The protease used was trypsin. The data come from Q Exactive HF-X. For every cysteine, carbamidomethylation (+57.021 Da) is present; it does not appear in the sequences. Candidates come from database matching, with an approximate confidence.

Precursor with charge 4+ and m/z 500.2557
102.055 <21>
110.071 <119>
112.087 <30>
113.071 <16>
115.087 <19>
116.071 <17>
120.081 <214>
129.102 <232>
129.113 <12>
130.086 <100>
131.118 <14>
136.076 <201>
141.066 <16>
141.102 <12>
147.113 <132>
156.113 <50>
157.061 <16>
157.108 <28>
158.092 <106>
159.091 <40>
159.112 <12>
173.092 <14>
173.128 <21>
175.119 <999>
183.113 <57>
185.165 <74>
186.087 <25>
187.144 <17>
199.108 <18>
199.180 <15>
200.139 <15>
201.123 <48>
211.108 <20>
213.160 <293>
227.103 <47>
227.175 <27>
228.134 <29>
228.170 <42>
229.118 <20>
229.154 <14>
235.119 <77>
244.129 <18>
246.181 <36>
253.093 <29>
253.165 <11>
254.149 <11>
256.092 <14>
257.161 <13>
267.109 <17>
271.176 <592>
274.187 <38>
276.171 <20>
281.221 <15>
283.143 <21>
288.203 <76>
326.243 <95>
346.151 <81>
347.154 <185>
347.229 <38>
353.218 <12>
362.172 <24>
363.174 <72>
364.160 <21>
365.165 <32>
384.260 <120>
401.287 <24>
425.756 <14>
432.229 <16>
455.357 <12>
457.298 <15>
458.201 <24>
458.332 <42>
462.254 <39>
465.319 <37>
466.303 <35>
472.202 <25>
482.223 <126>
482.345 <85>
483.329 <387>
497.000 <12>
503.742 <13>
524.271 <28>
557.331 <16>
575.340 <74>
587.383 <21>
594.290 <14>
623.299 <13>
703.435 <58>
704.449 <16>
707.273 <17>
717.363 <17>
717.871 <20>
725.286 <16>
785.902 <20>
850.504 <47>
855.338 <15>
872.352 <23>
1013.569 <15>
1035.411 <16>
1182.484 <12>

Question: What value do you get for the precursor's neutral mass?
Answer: 1996.994 Da, calculated as (m/z − 1.00728) × 4.

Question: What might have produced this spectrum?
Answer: LNAEHDGTFYFKIDTVK
Match probability: 99%

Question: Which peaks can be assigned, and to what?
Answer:
y1	147.113
y2	246.181
y3	347.229
y4	462.254
y5	575.340
y6	703.435
y7	850.504
y7^2	425.756
y8	1013.569
y12^2	717.363
y13^2	785.902
y13^3	524.271
b2	228.134
b5^2	283.143
y1-18	129.102
y1-17	130.086
y2-18	228.170
y2-17	229.154
y5-18	557.331
b2-17	211.108
a2	200.139
a3	271.176
E immonium	102.055
H immonium	110.071
F immonium	120.081
Y immonium	136.076
y12^2 isotope	717.871

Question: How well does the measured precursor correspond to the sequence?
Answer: Against the calculated m/z of 500.2546, the error is +2.1 ppm.

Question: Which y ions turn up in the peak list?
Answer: y1, y2, y3, y4, y5, y6, y7, y8, y12 and y13.

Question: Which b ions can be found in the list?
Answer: b2 and b5.

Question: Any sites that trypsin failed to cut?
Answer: Missed cleavage count: 1; located after K12.